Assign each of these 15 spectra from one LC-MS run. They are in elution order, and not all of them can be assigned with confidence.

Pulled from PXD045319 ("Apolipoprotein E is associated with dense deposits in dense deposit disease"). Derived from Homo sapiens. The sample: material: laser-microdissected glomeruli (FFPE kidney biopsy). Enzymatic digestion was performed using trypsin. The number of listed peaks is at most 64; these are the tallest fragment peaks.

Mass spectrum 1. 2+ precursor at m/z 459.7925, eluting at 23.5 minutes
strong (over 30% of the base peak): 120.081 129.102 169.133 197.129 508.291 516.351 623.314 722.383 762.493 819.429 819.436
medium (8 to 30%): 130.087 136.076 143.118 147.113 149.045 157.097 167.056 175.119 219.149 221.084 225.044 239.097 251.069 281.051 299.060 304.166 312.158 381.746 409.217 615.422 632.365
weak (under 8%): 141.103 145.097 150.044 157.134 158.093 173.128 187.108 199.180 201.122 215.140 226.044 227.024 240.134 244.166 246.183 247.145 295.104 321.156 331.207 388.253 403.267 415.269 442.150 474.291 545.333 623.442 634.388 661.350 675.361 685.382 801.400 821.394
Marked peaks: 147.11 = y1+, 403.27 = y3+, 516.35 = y4+, 615.42 = y5+, 762.49 = y6+, 381.75 = y6++, 157.10 = b2+, 304.17 = b3+, 130.09 = y1-NH3+, 129.10 = a2+, 120.08 = immonium F
Best candidate: GVFVLNK[Methyl]K
Confidence: probable
Calculated mass: 917.5698 Da | Mass error: +0.7 ppm | Residues the ladder does not order: G1-V2, N6-K7

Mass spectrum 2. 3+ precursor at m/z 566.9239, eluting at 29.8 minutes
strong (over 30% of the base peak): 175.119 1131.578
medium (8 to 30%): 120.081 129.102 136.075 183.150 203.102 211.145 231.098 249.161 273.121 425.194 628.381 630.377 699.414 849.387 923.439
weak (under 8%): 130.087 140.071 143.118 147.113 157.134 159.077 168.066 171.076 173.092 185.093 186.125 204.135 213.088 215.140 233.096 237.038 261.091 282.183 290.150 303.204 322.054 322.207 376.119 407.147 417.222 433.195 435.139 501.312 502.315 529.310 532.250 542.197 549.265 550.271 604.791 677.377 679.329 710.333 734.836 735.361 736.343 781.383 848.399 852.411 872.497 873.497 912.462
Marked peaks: no assignments
Best candidate: not identified

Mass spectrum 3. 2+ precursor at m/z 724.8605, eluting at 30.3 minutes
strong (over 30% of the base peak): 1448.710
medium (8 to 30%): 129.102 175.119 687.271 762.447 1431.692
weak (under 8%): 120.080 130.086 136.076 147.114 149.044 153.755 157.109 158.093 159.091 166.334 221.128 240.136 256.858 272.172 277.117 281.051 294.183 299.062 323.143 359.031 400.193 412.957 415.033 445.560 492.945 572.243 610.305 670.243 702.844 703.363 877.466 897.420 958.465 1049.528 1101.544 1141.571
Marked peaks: 175.12 = y1+, 762.45 = y6+, 1049.53 = y9+, 400.19 = b3+, 572.24 = b5+, 687.27 = b6+, 157.11 = y1-H2O+, 158.09 = y1-NH3+, 670.24 = b6-NH3+, 1448.71 = prec+, 136.08 = immonium Y
Best candidate: RQN[Deamidated]GDDPLLTYR
Confidence: unlikely
Alternatives: RQ[Deamidated]NGDDPLLTYR, unlikely

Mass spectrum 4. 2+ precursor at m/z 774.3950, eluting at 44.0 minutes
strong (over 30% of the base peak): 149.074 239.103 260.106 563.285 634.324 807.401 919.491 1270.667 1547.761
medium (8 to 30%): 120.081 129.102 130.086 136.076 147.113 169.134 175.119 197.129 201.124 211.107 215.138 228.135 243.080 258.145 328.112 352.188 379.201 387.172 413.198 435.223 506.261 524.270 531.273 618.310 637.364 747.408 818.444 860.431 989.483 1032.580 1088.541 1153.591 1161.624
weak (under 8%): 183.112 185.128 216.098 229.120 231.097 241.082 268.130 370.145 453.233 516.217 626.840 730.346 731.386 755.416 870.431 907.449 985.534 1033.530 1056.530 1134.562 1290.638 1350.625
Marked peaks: 147.11 = y1+, 379.20 = y3+, 563.29 = y5+, 634.32 = y6+, 747.41 = y7+, 818.44 = y8+, 919.49 = y9+, 1032.58 = y10+, 1161.62 = y11+, 387.17 = b3+, 516.22 = b4+, 730.35 = b6+, 129.10 = y1-H2O+, 130.09 = y1-NH3+, 370.15 = b3-NH3+
Best candidate: M[Oxidation]Q[Ammonia-loss]KEITALAPSTMK
Confidence: possible

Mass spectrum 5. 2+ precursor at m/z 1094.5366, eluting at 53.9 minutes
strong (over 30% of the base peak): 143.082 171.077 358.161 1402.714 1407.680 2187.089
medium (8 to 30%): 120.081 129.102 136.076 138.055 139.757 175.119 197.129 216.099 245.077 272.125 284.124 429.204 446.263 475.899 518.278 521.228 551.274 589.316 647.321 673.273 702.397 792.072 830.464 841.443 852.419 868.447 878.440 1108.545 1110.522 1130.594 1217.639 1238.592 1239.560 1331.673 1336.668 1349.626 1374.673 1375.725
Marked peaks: 518.28 = y4+, 589.32 = y5+, 702.40 = y6+, 830.46 = y8+, 1130.59 = y11+, 1217.64 = y12+, 1331.67 = y13+, 1402.71 = y14+, 245.08 = b2+, 358.16 = b3+, 429.20 = b4+, 673.27 = b6+, 129.10 = y1-H2O+
Best candidate: DELADEIANSSGK[Formyl]GALALEEK
Confidence: probable
Calculated mass: 2187.0543 Da | Mass error: +2.0 ppm | From protein: Myosin-9 (MYH9, P35579) | Residues: 1704-1724 | Taxon: Homo sapiens | Residues the ladder does not order: D1-E2, D5-E6, S11-K13, G14-A15, L18-K21

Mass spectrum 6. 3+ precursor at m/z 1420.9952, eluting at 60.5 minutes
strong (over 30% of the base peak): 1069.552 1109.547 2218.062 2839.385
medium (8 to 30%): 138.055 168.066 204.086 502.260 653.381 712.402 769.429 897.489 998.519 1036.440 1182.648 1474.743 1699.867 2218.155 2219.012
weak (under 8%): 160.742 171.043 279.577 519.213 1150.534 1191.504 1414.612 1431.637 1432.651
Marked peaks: 502.26 = y4+, 712.40 = y6+, 769.43 = y7+, 897.49 = y8+, 998.52 = y9+, 1069.55 = y10+, 1182.65 = y11+, 1474.74 = y13+, 1699.87 = y15+, 2218.06 = y20+, 1109.55 = y20++, 1191.50 = b11+
Best candidate: LVSM[Oxidation]NEEEGADYINANYIPGYNSPQEYIATQGPLPETR with an M+1 precursor
Confidence: likely
Alternatives: LVSM[Oxidation]NEEEGADYINAN[Deamidated]YIPGYNSPQEYIATQGPLPETR, unlikely; LVSM[Oxidation]NEEEGADYIN[Deamidated]ANYIPGYNSPQEYIATQGPLPETR, unlikely
From protein: Receptor-type tyrosine-protein phosphatase O (PTPRO, Q16827) | Residues: 981-1018 | Taxon: Homo sapiens

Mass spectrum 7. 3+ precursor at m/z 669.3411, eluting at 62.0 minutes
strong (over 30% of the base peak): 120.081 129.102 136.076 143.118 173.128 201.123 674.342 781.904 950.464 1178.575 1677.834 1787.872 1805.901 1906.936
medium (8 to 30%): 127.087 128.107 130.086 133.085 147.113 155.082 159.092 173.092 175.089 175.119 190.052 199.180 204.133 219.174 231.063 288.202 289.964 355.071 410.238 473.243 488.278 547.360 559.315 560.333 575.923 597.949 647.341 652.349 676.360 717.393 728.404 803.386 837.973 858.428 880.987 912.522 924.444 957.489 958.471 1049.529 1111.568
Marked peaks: 175.12 = y1+, 288.20 = y2+, 488.28 = y4+, 559.32 = y5+, 674.34 = y6+, 803.39 = y7+, 950.46 = y8+, 1049.53 = y9+, 1178.58 = y10+, 717.39 = y12++, 781.90 = y13++, 1677.83 = y14+, 1805.90 = y15+, 1906.94 = y16+, 201.12 = b2+, 957.49 = b8+, 1787.87 = y15-H2O+, 173.13 = a2+, 120.08 = immonium F
Best candidate: VTQDELK[Methyl]EVFEDAAEIR
Confidence: likely

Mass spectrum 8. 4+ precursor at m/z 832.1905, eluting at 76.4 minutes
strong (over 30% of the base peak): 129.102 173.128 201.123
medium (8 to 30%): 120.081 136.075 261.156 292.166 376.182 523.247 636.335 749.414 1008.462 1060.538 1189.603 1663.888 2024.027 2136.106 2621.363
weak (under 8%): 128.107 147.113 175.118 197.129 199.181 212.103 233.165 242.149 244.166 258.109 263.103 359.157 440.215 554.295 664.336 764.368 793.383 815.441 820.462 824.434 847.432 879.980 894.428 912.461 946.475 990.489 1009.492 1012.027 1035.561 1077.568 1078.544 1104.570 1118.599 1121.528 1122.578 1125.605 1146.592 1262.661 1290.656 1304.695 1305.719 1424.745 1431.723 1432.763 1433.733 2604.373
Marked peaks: 147.11 = y1+, 261.16 = y2+, 376.18 = y3+, 523.25 = y4+, 636.34 = y5+, 749.41 = y6+, 820.46 = y7+, 1077.57 = y9+, 1262.66 = y21++, 2621.36 = y22+, 201.12 = b2+, 1012.03 = b17++, 2136.11 = b18+, 1060.54 = b27+++, 129.10 = y1-H2O+, 359.16 = y3-NH3+, 1189.60 = y20-H2O++, 2604.37 = y22-NH3+, 173.13 = a2+, 242.15 = int. QL, 258.11 = int. QE, 263.10 = int. FD, 292.17 = int. YK, 120.08 = immonium F, 136.08 = immonium Y
Best candidate: SIVNYKPKIDQLEGDH[Carbamidomethyl]QLIQEALIFDNK
Confidence: unlikely
Alternatives: SIVNYKPK[Carbamidomethyl]IDQLEGDHQLIQEALIFDNK, unlikely

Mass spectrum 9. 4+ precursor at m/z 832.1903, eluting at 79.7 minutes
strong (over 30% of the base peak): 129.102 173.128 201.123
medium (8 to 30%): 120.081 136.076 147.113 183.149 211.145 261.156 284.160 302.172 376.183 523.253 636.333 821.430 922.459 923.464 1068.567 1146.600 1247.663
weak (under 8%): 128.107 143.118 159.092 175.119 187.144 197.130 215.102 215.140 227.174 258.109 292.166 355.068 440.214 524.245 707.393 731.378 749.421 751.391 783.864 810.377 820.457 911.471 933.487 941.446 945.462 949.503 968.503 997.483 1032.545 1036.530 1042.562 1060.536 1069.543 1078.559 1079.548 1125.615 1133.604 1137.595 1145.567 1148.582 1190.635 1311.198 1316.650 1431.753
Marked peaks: 147.11 = y1+, 261.16 = y2+, 376.18 = y3+, 523.25 = y4+, 636.33 = y5+, 749.42 = y6+, 820.46 = y7+, 949.50 = y8+, 1190.64 = y10+, 1148.58 = y19++, 1042.56 = y26+++, 201.12 = b2+, 1145.57 = b10+, 1068.57 = b18++, 1060.54 = b27+++, 129.10 = y1-H2O+, 707.39 = y12-H2O++, 173.13 = a2+, 215.10 = int. VD, 227.17 = int. LL, 258.11 = int. EQ, 292.17 = int. YK, 440.21 = int. PNLD, 120.08 = immonium F, 136.08 = immonium Y
Best candidate: SIVDYKPNLDLLEQQ[Deamidated]HQLIQEALIFDNK
Confidence: unlikely
Alternatives: SIVDYKPNLDLLEQ[Deamidated]QHQLIQEALIFDNK, unlikely; SIVDYKPNLDLLEQQHQ[Deamidated]LIQEALIFDNK, unlikely; SIVDYKPN[Deamidated]LDLLEQQHQLIQEALIFDNK, unlikely

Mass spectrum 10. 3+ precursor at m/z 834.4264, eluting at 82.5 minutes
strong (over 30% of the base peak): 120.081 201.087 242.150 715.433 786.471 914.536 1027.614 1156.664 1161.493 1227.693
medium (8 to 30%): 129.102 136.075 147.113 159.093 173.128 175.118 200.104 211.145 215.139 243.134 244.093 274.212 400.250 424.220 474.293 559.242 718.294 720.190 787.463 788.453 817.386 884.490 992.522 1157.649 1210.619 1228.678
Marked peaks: 147.11 = y1+, 474.29 = y4+, 715.43 = y6+, 786.47 = y7+, 914.54 = y8+, 1027.61 = y9+, 1156.66 = y10+, 1227.69 = y11+, 243.13 = b2+, 718.29 = b7+, 1161.49 = b11+, 129.10 = y1-H2O+, 215.14 = a2+, 200.10 = int. QA, 201.09 = int. AE, 242.15 = int. QI, 244.09 = int. DQ
Best candidate: LEGDSTDLSDQIAELQAQIAE[Methyl]LK
Confidence: possible
Alternatives: LEGDSTDLSDQIAELQAQIAELK[Methyl], unlikely

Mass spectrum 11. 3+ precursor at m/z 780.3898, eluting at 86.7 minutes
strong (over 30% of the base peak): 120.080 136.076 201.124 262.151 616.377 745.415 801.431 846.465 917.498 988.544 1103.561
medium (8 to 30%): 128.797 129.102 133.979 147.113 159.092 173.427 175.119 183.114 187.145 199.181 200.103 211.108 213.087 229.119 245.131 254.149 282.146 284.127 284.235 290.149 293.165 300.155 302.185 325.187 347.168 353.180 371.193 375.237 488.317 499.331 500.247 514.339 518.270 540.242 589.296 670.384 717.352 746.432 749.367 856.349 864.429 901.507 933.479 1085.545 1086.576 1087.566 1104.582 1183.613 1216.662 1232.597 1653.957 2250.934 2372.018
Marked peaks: 175.12 = y1+, 262.15 = y2+, 375.24 = y3+, 488.32 = y4+, 616.38 = y5+, 745.42 = y6+, 846.47 = y7+, 917.50 = y8+, 988.54 = y9+, 1103.56 = y10+, 1216.66 = y11+, 229.12 = b2+, 300.16 = b3+, 371.19 = b4+, 518.27 = b5+, 589.30 = b6+, 717.35 = b7+, 864.43 = b8+, 1085.55 = y10-H2O+, 211.11 = b2-H2O+, 282.15 = b3-H2O+, 353.18 = b4-H2O+, 500.25 = b5-H2O+, 201.12 = a2+, 200.10 = int. AQ, 290.15 = int. AAF, 347.17 = int. FAQ, 120.08 = immonium F
Best candidate: EVAAFAQFGSDLDAATQ[Deamidated]QLLSR
Confidence: confident
Calculated mass: 2338.1441 Da | Mass error: +1.5 ppm | From protein: ATP synthase F(1) complex subunit alpha, mitochondrial (ATP5F1A, P25705) | Residues: 442-463 | Taxon: Homo sapiens | Residues the ladder does not order: E1-V2, G9-D11

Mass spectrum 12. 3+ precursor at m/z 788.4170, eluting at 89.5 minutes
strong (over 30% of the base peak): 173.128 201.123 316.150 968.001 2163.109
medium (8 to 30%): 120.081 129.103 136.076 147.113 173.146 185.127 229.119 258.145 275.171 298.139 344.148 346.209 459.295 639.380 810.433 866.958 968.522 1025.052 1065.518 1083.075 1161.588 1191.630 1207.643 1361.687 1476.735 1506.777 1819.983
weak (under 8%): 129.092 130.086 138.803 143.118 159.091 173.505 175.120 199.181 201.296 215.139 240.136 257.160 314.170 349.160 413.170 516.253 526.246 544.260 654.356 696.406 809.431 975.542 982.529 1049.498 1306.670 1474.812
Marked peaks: 147.11 = y1+, 275.17 = y2+, 346.21 = y3+, 459.30 = y4+, 1065.52 = y9+, 1207.64 = y10+, 1506.78 = y13+, 810.43 = y14++, 1819.98 = y16+, 968.00 = y17++, 2163.11 = y19+, 201.12 = b2+, 316.15 = b3+, 544.26 = b5+, 129.10 = y1-H2O+, 130.09 = y1-NH3+, 257.16 = y2-H2O+, 258.15 = y2-NH3+, 298.14 = b3-H2O+, 526.25 = b5-H2O+, 173.13 = a2+, 185.13 = int. IA, 229.12 = int. LD, 314.17 = int. IAE, 344.15 = int. DLD, 136.08 = immonium Y
Best candidate: SLDLDSIIAEVK[Methyl]AQYEDIAQK
Confidence: probable
Calculated mass: 2362.2268 Da | Mass error: +1.0 ppm | From protein: Keratin, type II cytoskeletal 1 (KRT1, P04264) | Residues: 344-364 | Taxon: Homo sapiens | Residues the ladder does not order: S1-L2, S6-I7, A9-V11, A13-D17

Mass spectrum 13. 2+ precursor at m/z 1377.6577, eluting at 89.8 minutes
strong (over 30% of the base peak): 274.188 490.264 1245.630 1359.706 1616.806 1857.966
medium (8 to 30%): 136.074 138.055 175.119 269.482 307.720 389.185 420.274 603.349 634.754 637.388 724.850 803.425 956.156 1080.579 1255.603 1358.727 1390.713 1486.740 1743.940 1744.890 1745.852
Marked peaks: 175.12 = y1+, 274.19 = y2+, 490.26 = y4+, 603.35 = y5+, 1245.63 = y11+, 1358.73 = y12+, 1616.81 = y14+, 1744.89 = y15+, 1857.97 = y16+, 389.19 = int. LQM[Oxidation], 136.07 = immonium Y
Best candidate: YC[Carbamidomethyl]GQLQM[Oxidation]IQEQ[Deamidated]ISNLEAQITDVR
Confidence: possible
Alternatives: YC[Carbamidomethyl]GQLQM[Oxidation]IQEQISNLEAQ[Deamidated]ITDVR, unlikely

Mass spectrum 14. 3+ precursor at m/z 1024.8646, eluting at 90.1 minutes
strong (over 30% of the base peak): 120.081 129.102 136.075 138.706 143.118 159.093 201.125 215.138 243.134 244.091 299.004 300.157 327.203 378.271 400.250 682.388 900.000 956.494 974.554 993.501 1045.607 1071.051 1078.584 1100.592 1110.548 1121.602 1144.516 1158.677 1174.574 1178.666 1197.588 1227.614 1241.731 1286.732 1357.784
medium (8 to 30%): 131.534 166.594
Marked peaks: 974.55 = y8+, 1045.61 = y9+, 1158.68 = y10+, 1286.73 = y11+, 1357.78 = y12+, 900.00 = y16++, 1121.60 = y20++, 243.13 = b2+, 300.16 = b3+, 129.10 = y1-H2O+, 201.13 = y2-NH3+, 215.14 = a2+
Best candidate: LEGDSTDLSDQIAELQAQIAELK[Methyl]MQLAK
Confidence: unlikely
Alternatives: LEGDSTDLSDQIAELQAQIAE[Methyl]LKMQLAK, unlikely

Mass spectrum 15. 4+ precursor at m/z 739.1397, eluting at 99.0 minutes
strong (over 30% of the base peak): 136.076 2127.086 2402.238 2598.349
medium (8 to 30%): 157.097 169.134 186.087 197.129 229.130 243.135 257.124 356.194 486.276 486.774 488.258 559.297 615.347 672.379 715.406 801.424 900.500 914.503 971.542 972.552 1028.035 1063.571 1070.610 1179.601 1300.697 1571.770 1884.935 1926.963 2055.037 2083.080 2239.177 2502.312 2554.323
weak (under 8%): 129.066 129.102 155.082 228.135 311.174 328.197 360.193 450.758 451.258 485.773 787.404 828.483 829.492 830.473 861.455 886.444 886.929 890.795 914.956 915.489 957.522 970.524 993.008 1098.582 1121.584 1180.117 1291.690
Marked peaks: 488.26 = y5+, 559.30 = y6+, 672.38 = y7+, 801.42 = y8+, 914.50 = y9+, 886.44 = y16++, 1884.94 = y17+, 2055.04 = y19+, 1028.04 = y19++, 2239.18 = y21+, 2402.24 = y22+, 2598.35 = y24+, 157.10 = b2+, 228.14 = b3+, 356.19 = b5+, 970.52 = b11+, 1926.96 = b19+, 229.13 = y2-NH3+, 129.10 = a2+, 328.20 = a5+, 129.07 = int. GA, 169.13 = int. PV-CO, 186.09 = int. NA, 197.13 = int. PV, 243.14 = int. EI, 257.12 = int. NAA, 360.19 = int. PVY, 615.35 = int. PVYLAA, 136.08 = immonium Y
Best candidate: VGAGAPVYLAAVLEYLTAEILELAGNAAR, carrying a calcium ion in place of two protons (+37.947 Da) at an undetermined site
Confidence: probable